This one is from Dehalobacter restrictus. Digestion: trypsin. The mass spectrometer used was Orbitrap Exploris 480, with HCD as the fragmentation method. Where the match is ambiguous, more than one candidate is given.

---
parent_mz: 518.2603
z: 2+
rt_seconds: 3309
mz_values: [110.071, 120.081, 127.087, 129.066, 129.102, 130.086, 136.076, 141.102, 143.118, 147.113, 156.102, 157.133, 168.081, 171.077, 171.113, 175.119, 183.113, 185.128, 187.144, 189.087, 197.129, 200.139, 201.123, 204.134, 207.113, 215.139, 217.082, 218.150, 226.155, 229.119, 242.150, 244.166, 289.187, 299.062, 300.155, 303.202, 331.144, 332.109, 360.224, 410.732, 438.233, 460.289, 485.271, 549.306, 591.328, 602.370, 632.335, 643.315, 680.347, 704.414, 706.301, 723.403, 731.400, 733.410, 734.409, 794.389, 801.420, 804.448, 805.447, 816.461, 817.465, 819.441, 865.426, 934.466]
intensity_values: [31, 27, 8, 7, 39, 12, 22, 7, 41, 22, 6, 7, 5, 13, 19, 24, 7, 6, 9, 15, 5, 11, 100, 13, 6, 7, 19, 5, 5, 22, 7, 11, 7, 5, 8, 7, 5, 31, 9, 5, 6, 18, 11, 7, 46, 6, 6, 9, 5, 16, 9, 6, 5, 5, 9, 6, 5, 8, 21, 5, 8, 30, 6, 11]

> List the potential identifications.
1. TDDIMTAIR (prob. 99%)

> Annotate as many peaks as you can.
[(175.119, "y1"), (189.087, "a2"), (217.082, "b2"), (332.109, "b3"), (460.289, "y4"), (591.328, "y5"), (704.414, "y6"), (819.441, "y7"), (934.466, "y8")]

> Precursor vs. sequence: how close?
Theoretical m/z 518.2606; mass error -0.6 ppm.

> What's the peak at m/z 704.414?
The annotation at m/z 704.414 is y6, which stands for the last 6 residues (IMTAIR), charge 1+.